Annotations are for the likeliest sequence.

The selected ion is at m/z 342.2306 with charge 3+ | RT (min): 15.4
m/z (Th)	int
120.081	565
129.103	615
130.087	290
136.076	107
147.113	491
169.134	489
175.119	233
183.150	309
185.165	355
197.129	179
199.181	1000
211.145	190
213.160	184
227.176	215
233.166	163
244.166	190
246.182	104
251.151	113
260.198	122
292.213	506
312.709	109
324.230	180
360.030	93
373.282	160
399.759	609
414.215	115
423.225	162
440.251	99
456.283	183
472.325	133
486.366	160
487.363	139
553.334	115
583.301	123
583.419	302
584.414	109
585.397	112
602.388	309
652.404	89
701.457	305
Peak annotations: 147.113 is y1 +K | 246.182 is y2 +V | 487.363 is y4 +KL | 602.388 is y5 +D | 701.457 is y6 +V | 399.759 is y7^2+ +P | 227.176 is b2 +II | 324.230 is b3 +P | 129.103 is y1-18 | 130.087 is y1-17 | 199.181 is a2 | 440.251 is internal PVDK | 456.283 is internal VDKL | 553.334 is internal PVDKL | 652.404 is internal PVDKLV
Suggested sequence: IIPVDKLVK, probability 0.99
Molecular formula: C49H89N11O12
Monoisotopic mass: 1023.6692 Da
Bond coverage: 6 of 8
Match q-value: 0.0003
Protein's organism: Mus musculus
Order taken from the database: K6-L7

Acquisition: organism=Mus musculus. Digestion protease: trypsin. How were the spectra acquired? On LTQ Orbitrap Elite, using HCD.